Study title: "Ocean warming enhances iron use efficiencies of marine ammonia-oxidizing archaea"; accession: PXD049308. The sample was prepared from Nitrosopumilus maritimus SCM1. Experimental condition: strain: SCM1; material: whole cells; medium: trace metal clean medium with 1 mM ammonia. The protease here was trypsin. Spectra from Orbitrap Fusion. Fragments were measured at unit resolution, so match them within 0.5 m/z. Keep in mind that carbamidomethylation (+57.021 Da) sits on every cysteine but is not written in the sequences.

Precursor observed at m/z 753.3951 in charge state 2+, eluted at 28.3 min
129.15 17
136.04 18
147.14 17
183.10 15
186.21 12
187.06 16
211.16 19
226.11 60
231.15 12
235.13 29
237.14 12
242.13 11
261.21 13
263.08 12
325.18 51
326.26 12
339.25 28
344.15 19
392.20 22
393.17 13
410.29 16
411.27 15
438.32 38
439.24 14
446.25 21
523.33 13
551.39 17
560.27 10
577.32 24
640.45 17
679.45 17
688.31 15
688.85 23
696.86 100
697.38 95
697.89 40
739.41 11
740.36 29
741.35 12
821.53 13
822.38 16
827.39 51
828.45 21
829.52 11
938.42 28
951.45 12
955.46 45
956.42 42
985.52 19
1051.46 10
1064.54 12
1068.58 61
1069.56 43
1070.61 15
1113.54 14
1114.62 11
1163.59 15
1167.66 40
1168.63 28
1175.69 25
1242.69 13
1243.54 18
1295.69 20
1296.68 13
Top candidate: IPQVLQSYMGNQK - very strong, 99%
Modified residues: none | Precursor mass error: +3.2 ppm | Intensity explained: 51% | Bonds covered: 10 of 12 | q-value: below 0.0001 | Source protein: Serine--tRNA ligase (serS, A9A4V3) | Order not shown by the fragments: G10-Q12
Peak labels: y1-H2O (129.15), immonium Y (136.04), y1 (147.14), a2 (183.10), b2 (211.16), b3 (339.25), a4 (410.29), b4 (438.32), b4 isotope (439.24), y4 (446.25), a5 (523.33), b5 (551.39), y5-NH3 (560.27), y5 (577.32), b6 (679.45), y12^2 (696.86), y6 (740.36), y6 isotope (741.35), y7 (827.39), y7 isotope (828.45), y8-NH3 (938.42), y8 (955.46), y9 (1068.58), y9 isotope (1069.56), y10 (1167.66), y10 isotope (1168.63), y11 (1295.69), y11 isotope (1296.68)